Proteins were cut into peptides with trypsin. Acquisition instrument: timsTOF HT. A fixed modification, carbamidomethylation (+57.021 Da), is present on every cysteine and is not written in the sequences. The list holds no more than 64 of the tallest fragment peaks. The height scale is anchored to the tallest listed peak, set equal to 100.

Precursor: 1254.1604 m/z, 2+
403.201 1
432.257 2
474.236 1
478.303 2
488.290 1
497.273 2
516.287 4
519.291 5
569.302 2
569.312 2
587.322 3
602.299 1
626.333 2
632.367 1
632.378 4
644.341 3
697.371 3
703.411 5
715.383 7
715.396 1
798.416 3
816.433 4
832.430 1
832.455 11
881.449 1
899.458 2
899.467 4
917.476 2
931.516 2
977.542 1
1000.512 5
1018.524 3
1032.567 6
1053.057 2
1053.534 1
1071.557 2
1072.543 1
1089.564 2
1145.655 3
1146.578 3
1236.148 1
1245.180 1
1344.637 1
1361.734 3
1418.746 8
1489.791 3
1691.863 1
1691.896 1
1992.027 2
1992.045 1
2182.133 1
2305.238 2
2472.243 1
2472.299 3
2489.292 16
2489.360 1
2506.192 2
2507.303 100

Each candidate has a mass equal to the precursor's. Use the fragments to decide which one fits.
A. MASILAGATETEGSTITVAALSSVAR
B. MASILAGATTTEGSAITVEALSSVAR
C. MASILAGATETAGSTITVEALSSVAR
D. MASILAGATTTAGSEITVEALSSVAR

Option: D; peptide: MASILAGATTTAGSEITVEALSSVAR.

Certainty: secure
Assigned peaks:
ion	m/z
y4	432.257
y5 +S	519.291
y6 +L	632.378
y7 +A	703.411
y8 +E	832.455
y9 +V	931.516
y10 +T	1032.567
y11 +I	1145.655
y13 +SE	1361.734
y14 +G	1418.746
y15 +A	1489.791
y17 +TT	1691.896
y21	1992.027
y22^2 +L	1053.057
y24 +SI	2305.238
b4	403.201
b5 +L	516.287
b6 +A	587.322
b7 +G	644.341
b8 +A	715.383
b9 +T	816.433
b10 +T	917.476
b11 +T	1018.524
b12 +A	1089.564
b13 +G	1146.578
b6-H2O	569.312
b7-H2O	626.333
b8-H2O	697.371
b9-H2O	798.416
b10-H2O	899.467
b11-H2O	1000.512
b12-H2O	1071.557
b15-H2O	1344.637
a5	488.290
precursor	2507.303